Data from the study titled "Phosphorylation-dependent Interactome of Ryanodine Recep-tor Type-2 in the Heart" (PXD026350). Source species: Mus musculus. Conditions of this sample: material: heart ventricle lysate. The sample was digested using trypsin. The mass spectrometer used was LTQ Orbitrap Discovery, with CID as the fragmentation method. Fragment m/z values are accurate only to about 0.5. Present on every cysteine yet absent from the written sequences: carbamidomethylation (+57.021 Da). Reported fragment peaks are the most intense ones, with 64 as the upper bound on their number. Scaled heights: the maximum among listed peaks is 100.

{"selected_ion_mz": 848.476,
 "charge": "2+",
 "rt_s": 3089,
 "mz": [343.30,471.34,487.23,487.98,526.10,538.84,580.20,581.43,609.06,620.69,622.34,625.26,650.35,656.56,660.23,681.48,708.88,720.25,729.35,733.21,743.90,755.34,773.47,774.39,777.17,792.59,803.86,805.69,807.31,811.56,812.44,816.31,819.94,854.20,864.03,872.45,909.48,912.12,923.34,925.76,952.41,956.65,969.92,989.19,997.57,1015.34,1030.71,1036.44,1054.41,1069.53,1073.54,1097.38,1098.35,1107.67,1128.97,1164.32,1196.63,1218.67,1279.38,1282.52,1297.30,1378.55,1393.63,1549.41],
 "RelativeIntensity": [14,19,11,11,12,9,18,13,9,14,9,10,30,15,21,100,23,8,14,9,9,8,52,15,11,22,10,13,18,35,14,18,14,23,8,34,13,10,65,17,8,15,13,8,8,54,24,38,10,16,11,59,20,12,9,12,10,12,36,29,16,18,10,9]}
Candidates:
1. M(+15.99)GLVDQLVE(+14.02)PLGPGIK (prob. 90%)
Calculated monoisotopic mass: 1694.9277 Da
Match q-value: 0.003
Protein match: Trifunctional enzyme subunit alpha, mitochondrial (Hadha, Q8BMS1)
Location: 215-230
Species: Mus musculus
Measured neutral mass: 1694.937 Da
Annotation: 471.34 y_5, 660.23 b_6, 681.48 y_7, 755.34 b_7-18, 773.47 b_7, 774.39 b_7 13C, 807.31 y_8-17, 854.20 b_8-18, 872.45 b_8, 923.34 y_9, 1015.34 b_9, 1036.44 y_10, 1164.32 y_11, 1279.38 y_12, 1282.52 b_12, 1378.55 y_13